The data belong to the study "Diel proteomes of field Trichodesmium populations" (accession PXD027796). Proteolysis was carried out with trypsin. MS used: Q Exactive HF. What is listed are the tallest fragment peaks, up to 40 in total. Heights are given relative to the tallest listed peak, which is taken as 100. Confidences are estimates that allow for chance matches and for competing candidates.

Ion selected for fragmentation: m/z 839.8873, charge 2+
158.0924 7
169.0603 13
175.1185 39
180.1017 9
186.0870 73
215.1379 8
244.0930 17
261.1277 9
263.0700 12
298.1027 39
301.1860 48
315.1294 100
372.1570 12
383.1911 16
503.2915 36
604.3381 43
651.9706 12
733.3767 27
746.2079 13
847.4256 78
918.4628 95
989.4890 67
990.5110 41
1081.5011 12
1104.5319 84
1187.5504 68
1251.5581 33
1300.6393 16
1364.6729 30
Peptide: ANELM(ox)DAANETGSAIR
Assignment confidence: very strong
Alternatives: none
PTMs: oxidation on M5
Formula: C66H111N21O28S
Backbone bonds with an ion: 11 of 15
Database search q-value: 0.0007
Neutral mass: 1677.760 Da
Assignments: 158.0924 -> a2, 169.0603 -> b2-NH3, 175.1185 -> y1, 186.0870 -> b2, 244.0930 -> internal NE, 261.1277 -> internal LM(ox), 263.0700 -> internal M(ox)D, 298.1027 -> b3-NH3, 315.1294 -> b3, 503.2915 -> y5, 604.3381 -> y6, 733.3767 -> y7, 847.4256 -> y8, 918.4628 -> y9, 989.4890 -> y10, 1104.5319 -> y11, 1251.5581 -> y12, 1300.6393 -> y13-CH4SO